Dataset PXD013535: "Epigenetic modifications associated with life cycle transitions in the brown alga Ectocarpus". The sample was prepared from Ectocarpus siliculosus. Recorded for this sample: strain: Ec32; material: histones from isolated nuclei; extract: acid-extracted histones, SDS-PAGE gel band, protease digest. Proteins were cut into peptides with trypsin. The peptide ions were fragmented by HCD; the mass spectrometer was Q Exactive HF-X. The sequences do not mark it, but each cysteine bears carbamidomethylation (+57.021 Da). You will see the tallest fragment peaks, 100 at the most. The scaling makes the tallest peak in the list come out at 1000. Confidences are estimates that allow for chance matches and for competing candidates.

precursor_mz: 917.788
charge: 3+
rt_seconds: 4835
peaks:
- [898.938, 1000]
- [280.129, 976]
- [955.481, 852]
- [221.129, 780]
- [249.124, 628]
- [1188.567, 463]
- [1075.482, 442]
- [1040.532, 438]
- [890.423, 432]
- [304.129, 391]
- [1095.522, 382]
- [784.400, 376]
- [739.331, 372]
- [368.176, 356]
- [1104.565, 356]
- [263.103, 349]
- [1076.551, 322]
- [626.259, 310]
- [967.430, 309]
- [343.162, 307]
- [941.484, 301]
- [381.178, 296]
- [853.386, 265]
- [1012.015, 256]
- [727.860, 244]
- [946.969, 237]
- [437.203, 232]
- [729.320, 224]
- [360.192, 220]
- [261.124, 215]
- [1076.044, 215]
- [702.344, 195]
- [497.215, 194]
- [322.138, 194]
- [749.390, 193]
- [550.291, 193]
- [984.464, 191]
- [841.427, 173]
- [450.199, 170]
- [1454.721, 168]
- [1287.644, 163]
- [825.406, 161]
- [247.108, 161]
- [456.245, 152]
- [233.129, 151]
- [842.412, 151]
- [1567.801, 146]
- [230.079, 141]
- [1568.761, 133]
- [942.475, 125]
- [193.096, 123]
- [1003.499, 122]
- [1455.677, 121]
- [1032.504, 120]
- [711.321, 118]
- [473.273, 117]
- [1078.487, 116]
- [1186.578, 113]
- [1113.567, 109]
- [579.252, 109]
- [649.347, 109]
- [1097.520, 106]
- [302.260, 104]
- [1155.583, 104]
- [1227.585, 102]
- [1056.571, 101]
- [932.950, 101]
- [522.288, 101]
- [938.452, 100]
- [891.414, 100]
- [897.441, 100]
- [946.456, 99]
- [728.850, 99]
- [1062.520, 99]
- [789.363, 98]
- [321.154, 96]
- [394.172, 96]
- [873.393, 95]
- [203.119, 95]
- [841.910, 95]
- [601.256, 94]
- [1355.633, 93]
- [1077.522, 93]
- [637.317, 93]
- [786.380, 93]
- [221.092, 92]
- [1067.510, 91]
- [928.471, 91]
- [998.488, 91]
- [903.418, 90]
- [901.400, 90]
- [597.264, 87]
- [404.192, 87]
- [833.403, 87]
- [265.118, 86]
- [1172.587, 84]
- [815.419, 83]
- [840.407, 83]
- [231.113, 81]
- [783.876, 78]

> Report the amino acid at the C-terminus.
Asparagine (N)

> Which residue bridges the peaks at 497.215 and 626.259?
It works out to 129.044, which fits glutamate (E) (residue mass 129.043).

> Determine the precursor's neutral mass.
By the relation M = (m/z − 1.00728) × 3, M is 2750.342 Da.

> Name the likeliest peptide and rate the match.
MVHEELNNKPYVINDLLGAGYTFN - firm, 99%

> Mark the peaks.
280.129 is y2, 381.178 is y3, 601.256 is y5, 729.320 is y7, 842.412 is y8, 955.481 is y9, 231.113 is b2, 368.176 is b3, 497.215 is b4, 626.259 is b5, 739.331 is b6, 853.386 is b7, 967.430 is b8, 1095.522 is b9, 1355.633 is b11, 1454.721 is b12, 727.860 is b12^2+, 1567.801 is b13, 784.400 is b13^2+, 841.427 is b14^2+, 898.938 is b15^2+, 1012.015 is b17^2+, 1040.532 is b18^2+, 1076.044 is b19^2+, 1104.565 is b20^2+, 263.103 is y2-NH3, 711.321 is y7-H2O, 938.452 is y9-NH3, 941.484 is y17-NH3^2+, 998.488 is y18-NH3^2+, 1077.522 is b9-H2O, 1078.487 is b9-NH3, 890.423 is b15-NH3^2+, 946.456 is b16-H2O^2+, 946.969 is b16-NH3^2+, 1003.499 is b17-NH3^2+, 203.119 is a2, 193.096 is internal GY-CO, 221.092 is internal GY, 221.129 is internal TF-CO, 230.079 is internal ND, 233.129 is internal PY-CO, 247.108 is internal YT-H2O, 249.124 is internal TF, 261.124 is internal PY, 265.118 is internal YT, 304.129 is internal GYT-H2O, 322.138 is internal GYT, 343.162 is internal IND, 360.192 is internal PYV, 456.245 is internal INDL, 473.273 is internal PYVI, 702.344 is internal PYVIND, 1076.551 is b19^2+ 13C